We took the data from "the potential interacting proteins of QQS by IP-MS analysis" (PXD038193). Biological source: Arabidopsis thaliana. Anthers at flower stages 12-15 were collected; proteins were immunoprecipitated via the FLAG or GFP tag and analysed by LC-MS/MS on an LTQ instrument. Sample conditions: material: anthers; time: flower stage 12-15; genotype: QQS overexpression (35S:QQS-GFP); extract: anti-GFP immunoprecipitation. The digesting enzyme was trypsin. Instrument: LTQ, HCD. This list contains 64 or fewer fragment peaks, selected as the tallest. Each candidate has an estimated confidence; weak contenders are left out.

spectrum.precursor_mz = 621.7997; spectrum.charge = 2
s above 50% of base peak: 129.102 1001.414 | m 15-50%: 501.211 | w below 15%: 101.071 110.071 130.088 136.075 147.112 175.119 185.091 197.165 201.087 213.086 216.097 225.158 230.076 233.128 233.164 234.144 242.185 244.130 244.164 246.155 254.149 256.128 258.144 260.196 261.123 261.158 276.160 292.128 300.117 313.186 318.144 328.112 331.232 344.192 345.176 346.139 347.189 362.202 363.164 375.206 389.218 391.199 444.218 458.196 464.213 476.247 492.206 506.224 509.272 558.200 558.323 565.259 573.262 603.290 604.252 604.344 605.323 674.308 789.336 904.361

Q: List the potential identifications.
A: LKPDDTEGPDR
Confidence: 0.99

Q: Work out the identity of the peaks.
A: 175.119 -> y1, 444.218 -> y4, 573.262 -> y5, 674.308 -> y6, 789.336 -> y7, 904.361 -> y8, 1001.414 -> y9, 501.211 -> y9 2+, 565.259 -> y10 2+, 242.185 -> b2, 492.206 -> y9-H2O 2+, 225.158 -> b2-NH3, 328.112 -> int PDD, 558.200 -> int PDDTE